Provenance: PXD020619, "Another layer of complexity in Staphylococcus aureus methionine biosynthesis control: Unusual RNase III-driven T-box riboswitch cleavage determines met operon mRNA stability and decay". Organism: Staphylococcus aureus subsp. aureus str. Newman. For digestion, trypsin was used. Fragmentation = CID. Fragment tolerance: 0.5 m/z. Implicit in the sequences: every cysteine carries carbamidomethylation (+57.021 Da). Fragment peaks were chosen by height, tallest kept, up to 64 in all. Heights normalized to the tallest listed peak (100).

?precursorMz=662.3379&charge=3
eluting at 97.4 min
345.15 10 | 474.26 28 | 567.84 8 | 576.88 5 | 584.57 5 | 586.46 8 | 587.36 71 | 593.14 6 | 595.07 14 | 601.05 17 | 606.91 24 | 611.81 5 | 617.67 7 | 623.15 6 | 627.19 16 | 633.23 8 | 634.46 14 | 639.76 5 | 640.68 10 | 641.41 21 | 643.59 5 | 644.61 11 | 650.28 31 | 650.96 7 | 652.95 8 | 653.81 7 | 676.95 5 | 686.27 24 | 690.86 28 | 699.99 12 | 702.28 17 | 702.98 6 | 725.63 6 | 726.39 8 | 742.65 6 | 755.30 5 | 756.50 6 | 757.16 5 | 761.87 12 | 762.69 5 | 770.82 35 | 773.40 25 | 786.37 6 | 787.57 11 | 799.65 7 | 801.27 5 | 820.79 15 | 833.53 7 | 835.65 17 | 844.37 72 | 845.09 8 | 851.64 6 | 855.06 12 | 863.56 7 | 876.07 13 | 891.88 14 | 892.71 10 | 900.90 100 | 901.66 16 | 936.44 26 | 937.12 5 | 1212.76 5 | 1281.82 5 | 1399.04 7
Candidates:
- IALFCDINK[Label:13C(6)15N(2)]ESVIECR[Label:13C(6)15N(4)] [0.99]
Mods: a heavy SILAC label on K9 and a heavy SILAC label on R16; Protein: CTP synthase (pyrG, A6QIX1); Residues: 225-240; Protein's organism: Staphylococcus aureus; Observed mass: 1983.992 Da; Stretches of unproven order: C5-D6, N8-E10, C15-R16
Annotation:
345.15,y2
474.26,y3
587.36,y4
686.27,y5
773.40,y6
576.88,y9++
633.23,y10++
770.82,y12++
844.37,y13++
601.05,y14+++
936.44,y15++
833.53,b7
1212.76,b10
606.91,b10++
650.28,b11++
699.99,b12++
820.79,b14++
567.84,y9-H2O++
761.87,y12-H2O++
835.65,y13-H2O++
702.28,b6-H2O
641.41,b11-H2O++
690.86,y11++ or b12-H2O++
891.88,b15-H2O++ or y14-H2O++
900.90,y14++ or b15++